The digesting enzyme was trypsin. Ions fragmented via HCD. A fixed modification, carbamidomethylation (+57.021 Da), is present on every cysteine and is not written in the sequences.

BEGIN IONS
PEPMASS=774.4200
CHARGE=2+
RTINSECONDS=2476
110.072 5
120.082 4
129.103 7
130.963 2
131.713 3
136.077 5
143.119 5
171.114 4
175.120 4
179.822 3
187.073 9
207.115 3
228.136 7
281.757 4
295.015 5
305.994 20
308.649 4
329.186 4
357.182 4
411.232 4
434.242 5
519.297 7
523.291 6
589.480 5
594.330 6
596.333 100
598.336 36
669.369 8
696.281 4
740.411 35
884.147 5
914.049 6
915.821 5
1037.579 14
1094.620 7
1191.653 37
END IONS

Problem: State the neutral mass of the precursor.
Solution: That works out to 1546.825 Da: (m/z − 1.00728) × 2.

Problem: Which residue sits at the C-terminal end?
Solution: Arginine, symbol R.

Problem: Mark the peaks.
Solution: 175.12 = y(1) +R, 598.34 = y(6), 669.37 = y(7) +A, 740.41 = y(8) +A, 1037.58 = y(11) +PSL, 519.30 = y(11)++, 1191.65 = y(13) +PG, 596.33 = y(13)++, 171.11 = b(2) +GL, 228.14 = b(3) +G, 357.18 = b(4) +E, 143.12 = a(2), 329.19 = a(4), 187.07 = internal-GE, 523.29 = internal-PGPSLA

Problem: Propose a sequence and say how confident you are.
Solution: GLGEPGPSLAAPTPGAR
Posterior probability: 99%
Alternative assignments: nothing close

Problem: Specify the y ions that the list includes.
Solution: y1, y6, y7, y8, y11 and y13.

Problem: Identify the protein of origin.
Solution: Trinucleotide repeat-containing gene 18 protein (TNRC18, O15417), residues 1935 to 1951.